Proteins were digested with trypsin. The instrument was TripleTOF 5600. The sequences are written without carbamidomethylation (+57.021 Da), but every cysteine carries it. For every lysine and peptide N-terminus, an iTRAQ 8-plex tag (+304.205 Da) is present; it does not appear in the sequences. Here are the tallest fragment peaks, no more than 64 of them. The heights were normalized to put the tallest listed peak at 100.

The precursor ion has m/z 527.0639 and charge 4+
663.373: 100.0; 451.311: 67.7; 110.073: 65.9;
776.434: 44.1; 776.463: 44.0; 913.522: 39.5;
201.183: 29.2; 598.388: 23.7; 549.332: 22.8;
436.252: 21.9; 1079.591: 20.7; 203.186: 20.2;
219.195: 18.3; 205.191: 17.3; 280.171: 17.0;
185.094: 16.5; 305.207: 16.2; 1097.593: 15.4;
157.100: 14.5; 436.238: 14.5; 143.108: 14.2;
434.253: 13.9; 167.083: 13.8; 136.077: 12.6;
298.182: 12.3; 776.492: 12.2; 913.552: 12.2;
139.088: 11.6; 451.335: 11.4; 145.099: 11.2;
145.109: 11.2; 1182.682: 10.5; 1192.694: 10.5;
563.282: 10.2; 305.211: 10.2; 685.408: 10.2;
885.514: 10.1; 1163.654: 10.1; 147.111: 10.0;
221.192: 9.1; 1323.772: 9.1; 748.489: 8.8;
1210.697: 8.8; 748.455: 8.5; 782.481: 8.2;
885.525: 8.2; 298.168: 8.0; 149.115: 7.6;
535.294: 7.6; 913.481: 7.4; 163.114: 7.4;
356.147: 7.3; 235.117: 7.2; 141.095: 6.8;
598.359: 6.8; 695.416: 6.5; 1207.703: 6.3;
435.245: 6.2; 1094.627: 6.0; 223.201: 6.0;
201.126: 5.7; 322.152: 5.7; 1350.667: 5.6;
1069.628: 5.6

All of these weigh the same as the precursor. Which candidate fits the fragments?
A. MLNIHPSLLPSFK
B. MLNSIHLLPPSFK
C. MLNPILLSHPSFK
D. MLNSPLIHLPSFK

MLNIHPSLLPSFK, candidate A.

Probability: 0.99
Marked peaks: {"110.073": "imm(H)", "167.083": "PS-H2O internal", "185.094": "PS internal", "235.117": "HP internal", "305.211": "intact tag", "322.152": "HPS internal", "436.252": "b1", "451.311": "y1", "549.332": "b2", "598.388": "y2", "663.373": "b3", "685.408": "y3", "776.463": "b4", "782.481": "y4", "885.525": "a5", "913.522": "b5", "1079.591": "b7-H2O", "1097.593": "b7", "1192.694": "b8-H2O", "1210.697": "b8", "1323.772": "b9"}